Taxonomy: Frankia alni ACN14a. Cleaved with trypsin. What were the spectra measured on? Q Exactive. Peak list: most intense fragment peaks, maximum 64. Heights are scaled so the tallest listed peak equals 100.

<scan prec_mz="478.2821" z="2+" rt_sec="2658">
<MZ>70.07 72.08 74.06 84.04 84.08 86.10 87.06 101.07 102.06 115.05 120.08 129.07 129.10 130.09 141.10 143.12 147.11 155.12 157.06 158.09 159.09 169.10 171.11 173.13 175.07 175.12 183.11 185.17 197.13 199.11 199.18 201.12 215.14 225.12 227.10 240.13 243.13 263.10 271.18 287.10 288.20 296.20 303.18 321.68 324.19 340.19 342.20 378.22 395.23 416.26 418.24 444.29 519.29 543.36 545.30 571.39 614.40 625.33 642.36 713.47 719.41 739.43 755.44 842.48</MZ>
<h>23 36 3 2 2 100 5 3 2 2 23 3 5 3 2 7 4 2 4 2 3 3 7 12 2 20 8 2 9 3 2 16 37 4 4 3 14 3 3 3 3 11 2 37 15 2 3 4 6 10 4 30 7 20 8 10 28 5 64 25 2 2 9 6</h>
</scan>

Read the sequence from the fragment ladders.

The precursor ion at m/z 478.2821 carries charge 2+, so its neutral mass is 954.550 Da.

y ladder, starting at 19.018 for water plus a proton, read from the C-terminus:
y1 175.12: +156.10 = R
y2 303.18: +128.06 = Q
y3 416.26: +113.08 = L/I
y4 545.30: +129.04 = E
y5 642.36: +97.06 = P
y6 755.44: +113.08 = L/I
y7 842.48: +87.04 = S
How far from the last y ion to MH+? 113.08 = L/I

LSLPELQR is the matched peptide, and its calculated mass is 954.550 Da. The steps do not tell L from I, so the letters chosen there are not shown by the ladders.

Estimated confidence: near certain
Explained peaks: {"y1": 175.12, "y2": 303.18, "y3": 416.26, "y4": 545.30, "y5": 642.36, "y5^2": 321.68, "y6": 755.44, "y6^2": 378.22, "y7": 842.48, "b2": 201.12, "y1-NH3": 158.09, "y5-NH3": 625.33, "b2-H2O": 183.11, "b3-H2O": 296.20, "a2": 173.13, "PE-CO internal": 199.11, "PE internal": 227.10, "LPE internal": 340.19, "immonium P": 70.07, "immonium E-H2O": 84.04, "immonium L/I": 86.10, "immonium Q": 101.07, "immonium E": 102.06}
Another precursor seems to contribute: EIVAVGVLR, 2+, precursor 478.30. Ions: b2 243.13, y2 288.20, b3 342.20, y4 444.29, y5 543.36, y6 614.40, y7 713.47